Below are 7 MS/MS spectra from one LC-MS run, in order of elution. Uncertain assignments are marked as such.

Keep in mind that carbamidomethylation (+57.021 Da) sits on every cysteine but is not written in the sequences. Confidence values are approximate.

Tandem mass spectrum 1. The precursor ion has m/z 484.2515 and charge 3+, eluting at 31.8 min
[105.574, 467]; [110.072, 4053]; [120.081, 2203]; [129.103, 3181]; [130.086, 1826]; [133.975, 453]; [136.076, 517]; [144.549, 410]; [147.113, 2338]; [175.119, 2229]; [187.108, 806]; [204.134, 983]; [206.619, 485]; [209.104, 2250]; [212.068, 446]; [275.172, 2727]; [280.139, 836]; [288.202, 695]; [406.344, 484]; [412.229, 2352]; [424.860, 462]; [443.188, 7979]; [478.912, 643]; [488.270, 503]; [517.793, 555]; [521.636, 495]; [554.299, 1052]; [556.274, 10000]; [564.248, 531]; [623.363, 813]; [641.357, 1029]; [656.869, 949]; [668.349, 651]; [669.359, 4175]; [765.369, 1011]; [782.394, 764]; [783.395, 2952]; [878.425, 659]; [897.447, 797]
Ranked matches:
- [+42.0106]-REDLLNNAAHAGK, probability 0.85
Elemental formula: C60H99N21O21; Monoisotopic mass: 1449.7324 Da; Cleavages seen: 9 of 12; From protein: 4-aminobutyrate aminotransferase, mitochondrial (ABAT, P80404); Species: Homo sapiens; Order taken from the database: R1-D3
Peaks accounted for: 110.072: imm. H | 129.103: y1-H2O | 130.086: y1-NH3 | 147.113: y1 | 187.108: y2-NH3 | 204.134: y2 | 206.619: y4^2 | 209.104: AH internal | 275.172: y3 | 280.139: AAH internal | 412.229: y4 | 443.188: b3 | 554.299: y6 | 556.274: b4 | 668.349: y7 | 669.359: b5 | 765.369: y8-NH3 | 782.394: y8 | 783.395: b6 | 897.447: b7

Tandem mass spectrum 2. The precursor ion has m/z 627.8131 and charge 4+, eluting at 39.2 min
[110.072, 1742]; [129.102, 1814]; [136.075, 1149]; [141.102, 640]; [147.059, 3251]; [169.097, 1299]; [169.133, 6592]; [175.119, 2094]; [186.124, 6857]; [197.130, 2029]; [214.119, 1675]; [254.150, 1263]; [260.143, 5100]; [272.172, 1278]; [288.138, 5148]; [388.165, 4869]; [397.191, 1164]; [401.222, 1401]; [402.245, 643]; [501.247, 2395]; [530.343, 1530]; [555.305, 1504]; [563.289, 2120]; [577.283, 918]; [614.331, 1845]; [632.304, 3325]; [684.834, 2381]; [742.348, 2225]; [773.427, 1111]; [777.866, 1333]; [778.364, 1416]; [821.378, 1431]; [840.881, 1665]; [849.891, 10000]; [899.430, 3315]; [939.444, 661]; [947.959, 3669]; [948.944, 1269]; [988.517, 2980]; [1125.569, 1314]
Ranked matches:
- [+43.0058]-NVMLLPVGSADDGAHSQNEKLNR, probability 0.45
Peaks accounted for: 110.072: imm. H | 169.133: PV-CO internal | 175.119: y1 | 197.130: PV internal | 254.150: PVG internal | 388.165: b3 | 402.245: y3 | 501.247: b4 | 530.343: y4 | 563.289: y9^2 | 614.331: b5 | 632.304: y18^3 | 684.834: y12^2 | 742.348: y13^2 | 773.427: y6 | 777.866: y14^2 | 778.364: y14^2+i | 821.378: y15^2 | 840.881: y16-H2O^2 | 849.891: y16^2 | 899.430: y17^2 | 939.444: y18-NH3^2 | 947.959: y18^2 | 988.517: y8 | 1125.569: y9

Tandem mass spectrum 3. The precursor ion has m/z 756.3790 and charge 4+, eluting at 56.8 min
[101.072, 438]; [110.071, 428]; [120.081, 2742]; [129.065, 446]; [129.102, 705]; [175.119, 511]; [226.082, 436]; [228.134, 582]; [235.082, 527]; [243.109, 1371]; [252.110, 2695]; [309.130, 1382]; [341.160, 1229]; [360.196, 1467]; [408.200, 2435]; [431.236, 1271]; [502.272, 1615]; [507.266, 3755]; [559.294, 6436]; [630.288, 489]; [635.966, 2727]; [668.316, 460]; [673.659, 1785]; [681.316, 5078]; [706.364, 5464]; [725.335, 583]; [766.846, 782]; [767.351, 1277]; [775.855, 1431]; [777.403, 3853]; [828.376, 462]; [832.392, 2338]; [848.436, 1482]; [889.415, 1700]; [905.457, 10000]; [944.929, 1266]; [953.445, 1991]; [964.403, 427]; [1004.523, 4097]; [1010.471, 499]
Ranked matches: not identified

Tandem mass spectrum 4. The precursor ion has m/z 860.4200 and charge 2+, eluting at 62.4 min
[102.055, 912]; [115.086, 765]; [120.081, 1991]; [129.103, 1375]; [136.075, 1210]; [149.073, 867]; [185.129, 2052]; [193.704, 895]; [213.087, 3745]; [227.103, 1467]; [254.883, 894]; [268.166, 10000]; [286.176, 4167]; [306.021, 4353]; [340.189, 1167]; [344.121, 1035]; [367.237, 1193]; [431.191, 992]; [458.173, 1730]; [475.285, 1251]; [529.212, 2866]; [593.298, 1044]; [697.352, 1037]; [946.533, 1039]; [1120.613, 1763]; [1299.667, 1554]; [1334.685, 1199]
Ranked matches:
- [+26.0157]-ADMGGAATICSAIVSAAK, probability 0.40
Peaks accounted for: 129.103: y1-H2O | 213.087: b2 | 268.166: ATI-H2O internal | 286.176: ATI internal | 344.121: b3 | 458.173: b5 | 475.285: y5 | 529.212: b6 | 1120.613: y11

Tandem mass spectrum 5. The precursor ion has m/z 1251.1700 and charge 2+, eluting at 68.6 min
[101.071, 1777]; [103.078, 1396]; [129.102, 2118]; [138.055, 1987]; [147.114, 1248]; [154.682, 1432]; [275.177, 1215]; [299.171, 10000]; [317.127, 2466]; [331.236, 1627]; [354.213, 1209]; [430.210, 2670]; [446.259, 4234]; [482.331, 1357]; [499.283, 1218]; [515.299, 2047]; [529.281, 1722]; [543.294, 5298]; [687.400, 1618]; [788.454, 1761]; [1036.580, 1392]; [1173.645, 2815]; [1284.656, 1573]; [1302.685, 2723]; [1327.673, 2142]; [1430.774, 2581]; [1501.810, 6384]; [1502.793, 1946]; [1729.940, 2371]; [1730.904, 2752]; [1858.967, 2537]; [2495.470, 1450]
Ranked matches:
- LGQMLVEDIAKEGSQLTLQDLAK with an M+1 precursor, probability 0.99
Elemental formula: C108H186N28O37S; Monoisotopic mass: 2499.3254 Da; Cleavages seen: 14 of 22; From protein: Glutathione hydrolase 5 proenzyme (GGT5, P36269); Species: Homo sapiens; Order taken from the database: L1-Q3, D8-I9, G13-L16, L18-Q19, L21-A22
Peaks accounted for: 101.071: imm. Q | 129.102: y1-H2O | 147.114: y1 | 299.171: b3 | 317.127: GQM internal | 331.236: y3 | 430.210: b4 | 446.259: y4 | 515.299: a5 | 543.294: b5 | 687.400: y6 | 788.454: y7 | 1173.645: y11 | 1284.656: y12-H2O | 1302.685: y12 | 1327.673: b12 | 1430.774: y13 | 1501.810: y14 | 1729.940: y16 | 1858.967: y17

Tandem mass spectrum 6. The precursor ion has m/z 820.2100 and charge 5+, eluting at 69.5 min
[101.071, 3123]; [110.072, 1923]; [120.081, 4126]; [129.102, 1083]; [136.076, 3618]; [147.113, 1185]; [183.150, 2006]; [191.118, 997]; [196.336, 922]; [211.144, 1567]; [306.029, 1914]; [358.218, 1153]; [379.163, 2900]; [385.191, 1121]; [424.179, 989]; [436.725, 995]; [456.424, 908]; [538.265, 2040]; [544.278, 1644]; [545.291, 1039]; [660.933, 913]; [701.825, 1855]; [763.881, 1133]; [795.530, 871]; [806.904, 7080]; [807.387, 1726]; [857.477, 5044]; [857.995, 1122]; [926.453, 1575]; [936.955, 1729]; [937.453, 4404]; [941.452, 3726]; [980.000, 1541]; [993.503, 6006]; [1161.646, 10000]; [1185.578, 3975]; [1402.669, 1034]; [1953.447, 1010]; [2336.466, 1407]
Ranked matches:
- AFITHGGANGIYEAIYHGIPMVGIPLFADQPDNIAHM[+15.9949]K with an M+2 precursor, probability 0.55
Peaks accounted for: 101.071: imm. Q | 110.072: imm. H | 120.081: imm. F | 129.102: y1-H2O | 136.076: imm. Y | 147.113: y1 | 183.150: IP-CO internal | 191.118: a2 | 211.144: IP internal | 385.191: PMVG internal | 538.265: y14^3 | 544.278: PLFAD internal | 701.825: y12^2 | 806.904: y14^2 | 926.453: b10 | 936.955: b18^2 | 937.453: b18^2+i | 941.452: y8 | 993.503: b19^2 | 1185.578: b23^2 | 1402.669: b14

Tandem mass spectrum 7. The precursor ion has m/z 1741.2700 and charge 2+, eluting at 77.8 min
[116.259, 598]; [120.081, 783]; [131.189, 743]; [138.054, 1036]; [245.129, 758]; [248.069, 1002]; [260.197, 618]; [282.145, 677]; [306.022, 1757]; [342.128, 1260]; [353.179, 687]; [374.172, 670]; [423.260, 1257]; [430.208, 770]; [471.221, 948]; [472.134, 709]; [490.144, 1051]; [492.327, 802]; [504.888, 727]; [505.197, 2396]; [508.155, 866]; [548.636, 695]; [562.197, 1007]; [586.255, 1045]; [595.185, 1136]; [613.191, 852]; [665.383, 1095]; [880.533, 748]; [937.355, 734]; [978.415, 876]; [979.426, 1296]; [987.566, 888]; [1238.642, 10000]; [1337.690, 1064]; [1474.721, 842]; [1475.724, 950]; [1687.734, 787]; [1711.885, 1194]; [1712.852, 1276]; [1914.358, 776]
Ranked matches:
- EMSCYSDFPFPEDYPN[+0.9840]YVPNSQFLEYLK with an M+1 precursor, probability 0.45
- EMSCYSDFPFPEDYPNYVPNSQFLEYLK with an M+2 precursor, probability 0.45
A deamidated peptide is hard to tell from a heavier isotope of the unmodified one.
From protein: Flavin-containing monooxygenase 1 (FMO1, Q01740); Species: Homo sapiens
Peaks accounted for, taking the likeliest candidate: 120.081: imm. F | 260.197: y2 | 342.128: PED internal | 374.172: FPE internal | 423.260: y3 | 471.221: PFPE internal | 490.144: b4-H2O | 508.155: b4 | 586.255: PFPED internal | 665.383: y5 | 1238.642: y10 | 1712.852: y14

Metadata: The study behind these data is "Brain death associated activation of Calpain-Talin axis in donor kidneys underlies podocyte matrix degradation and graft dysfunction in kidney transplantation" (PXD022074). Species sampled: Homo sapiens. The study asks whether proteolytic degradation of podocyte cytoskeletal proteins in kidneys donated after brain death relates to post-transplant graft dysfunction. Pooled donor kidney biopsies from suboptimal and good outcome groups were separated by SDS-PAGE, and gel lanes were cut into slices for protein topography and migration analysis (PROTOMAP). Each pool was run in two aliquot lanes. Recorded for this sample: run type: fraction series; material: kidney cortex biopsy, pooled; fraction: gel slice 13. Protease: trypsin. MS used: Q Exactive HF.